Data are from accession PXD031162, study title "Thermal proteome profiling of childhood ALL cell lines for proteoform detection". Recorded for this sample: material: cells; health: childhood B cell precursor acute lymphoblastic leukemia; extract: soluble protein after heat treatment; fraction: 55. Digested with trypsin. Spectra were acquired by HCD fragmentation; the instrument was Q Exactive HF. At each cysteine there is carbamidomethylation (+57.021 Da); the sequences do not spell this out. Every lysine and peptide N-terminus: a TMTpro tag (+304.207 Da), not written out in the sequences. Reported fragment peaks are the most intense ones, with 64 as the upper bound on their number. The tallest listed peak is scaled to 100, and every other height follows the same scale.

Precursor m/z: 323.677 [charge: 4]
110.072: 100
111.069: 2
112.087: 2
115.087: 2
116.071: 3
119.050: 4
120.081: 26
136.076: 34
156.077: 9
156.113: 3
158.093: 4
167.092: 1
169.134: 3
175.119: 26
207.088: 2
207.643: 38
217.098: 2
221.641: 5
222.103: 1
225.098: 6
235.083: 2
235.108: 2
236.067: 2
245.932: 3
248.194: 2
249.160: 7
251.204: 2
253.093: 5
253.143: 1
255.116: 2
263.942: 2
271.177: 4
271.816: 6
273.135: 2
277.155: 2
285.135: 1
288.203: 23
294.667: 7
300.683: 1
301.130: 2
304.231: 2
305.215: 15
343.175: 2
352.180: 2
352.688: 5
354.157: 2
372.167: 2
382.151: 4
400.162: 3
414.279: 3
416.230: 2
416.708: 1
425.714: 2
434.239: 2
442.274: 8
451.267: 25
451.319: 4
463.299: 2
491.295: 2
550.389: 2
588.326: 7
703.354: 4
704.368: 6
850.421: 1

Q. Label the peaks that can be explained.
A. 110.072 (imm H); 112.087 (imm R-NH3); 120.081 (imm F); 136.076 (imm Y); 158.093 (y1-NH3); 175.119 (y1); 221.641 (b1²⁺); 225.098 (internal DH-CO); 249.160 (internal YI-CO); 253.093 (internal DH); 271.177 (y2-NH3); 273.135 (internal HY-CO); 277.155 (internal YI); 288.203 (y2); 294.667 (y4²⁺); 301.130 (internal HY); 305.215 (tag ion); 343.175 (y5-H2O²⁺); 352.180 (y5²⁺); 352.688 (b3²⁺); 400.162 (internal FDH); 414.279 (a1); 416.708 (y6-H2O²⁺); 425.714 (y6²⁺); 434.239 (y3-NH3); 442.274 (b1); 451.267 (y3); 588.326 (y4); 703.354 (y5); 704.368 (b3); 850.421 (y6)

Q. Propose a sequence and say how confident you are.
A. HFDHYIR, probability 0.99

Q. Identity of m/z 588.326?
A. It is y4 at m/z 588.326: the last 4 residues (HYIR), charge 1+.

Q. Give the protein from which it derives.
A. Kynurenine--oxoglutarate transaminase 1 (KYAT1, Q16773), residues 392 to 398.

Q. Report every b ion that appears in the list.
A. b1 and b3.

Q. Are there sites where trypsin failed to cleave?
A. The peptide contains none.